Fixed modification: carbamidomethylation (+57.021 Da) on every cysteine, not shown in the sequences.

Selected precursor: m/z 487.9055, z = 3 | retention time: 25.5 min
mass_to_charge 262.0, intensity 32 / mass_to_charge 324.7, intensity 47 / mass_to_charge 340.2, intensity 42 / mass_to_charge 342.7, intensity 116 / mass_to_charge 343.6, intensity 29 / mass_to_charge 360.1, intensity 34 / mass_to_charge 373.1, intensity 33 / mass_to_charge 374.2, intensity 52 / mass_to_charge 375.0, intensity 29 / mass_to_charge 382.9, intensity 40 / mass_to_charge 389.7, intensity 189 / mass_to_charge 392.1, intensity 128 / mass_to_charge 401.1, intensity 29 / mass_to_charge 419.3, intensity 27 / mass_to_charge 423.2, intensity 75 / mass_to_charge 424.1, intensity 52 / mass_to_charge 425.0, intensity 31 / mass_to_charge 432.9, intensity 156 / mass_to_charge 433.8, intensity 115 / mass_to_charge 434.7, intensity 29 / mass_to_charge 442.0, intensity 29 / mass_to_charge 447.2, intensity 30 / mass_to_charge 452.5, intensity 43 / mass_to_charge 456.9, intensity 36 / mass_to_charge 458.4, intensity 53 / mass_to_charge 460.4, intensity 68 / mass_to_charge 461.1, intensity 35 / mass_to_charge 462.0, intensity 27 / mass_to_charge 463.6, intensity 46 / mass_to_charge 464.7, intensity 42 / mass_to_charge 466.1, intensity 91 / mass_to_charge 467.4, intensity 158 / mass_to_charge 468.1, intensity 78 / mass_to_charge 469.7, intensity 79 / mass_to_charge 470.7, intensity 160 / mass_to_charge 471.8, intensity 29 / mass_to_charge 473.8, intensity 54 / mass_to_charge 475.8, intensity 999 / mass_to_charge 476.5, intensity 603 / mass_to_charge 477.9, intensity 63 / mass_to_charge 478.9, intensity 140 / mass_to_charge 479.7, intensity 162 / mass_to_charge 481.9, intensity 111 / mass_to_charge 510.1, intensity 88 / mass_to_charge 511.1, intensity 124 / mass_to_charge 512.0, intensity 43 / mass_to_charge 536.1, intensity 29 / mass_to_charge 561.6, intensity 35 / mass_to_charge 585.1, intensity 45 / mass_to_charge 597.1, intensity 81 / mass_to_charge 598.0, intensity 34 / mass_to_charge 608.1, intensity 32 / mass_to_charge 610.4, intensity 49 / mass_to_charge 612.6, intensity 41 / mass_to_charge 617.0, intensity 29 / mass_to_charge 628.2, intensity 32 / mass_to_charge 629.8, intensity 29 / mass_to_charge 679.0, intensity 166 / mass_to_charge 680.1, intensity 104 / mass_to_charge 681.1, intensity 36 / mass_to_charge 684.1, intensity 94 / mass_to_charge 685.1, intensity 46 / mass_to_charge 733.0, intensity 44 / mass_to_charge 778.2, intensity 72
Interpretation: HIEEGIVSSSTM(ox)R
How sure: 85%
Alternative assignments: -
Modified residues: oxidation on M12
Molecular formula: C59H100N18O23S
Calculated mass: 1460.6929 Da
Explained intensity: 32%
Bond coverage: 4 of 12
Order taken from the database: H1-I6, S10-R13
Annotated peaks:
476.5: b_9^2
389.7: b_7^2
432.9: b_8^2
392.1: y_7^2
511.1: b_10-H2O^2
342.7: y_6^2
481.9: precursor-H2O^3
684.1: y_6
510.1: y_4
597.1: y_5
778.2: b_7
685.1: y_6 13C
598.0: y_5 13C

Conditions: Protease for the digest: trypsin. Ion dissociation was performed by CID. Fragment tolerance: 0.5 m/z.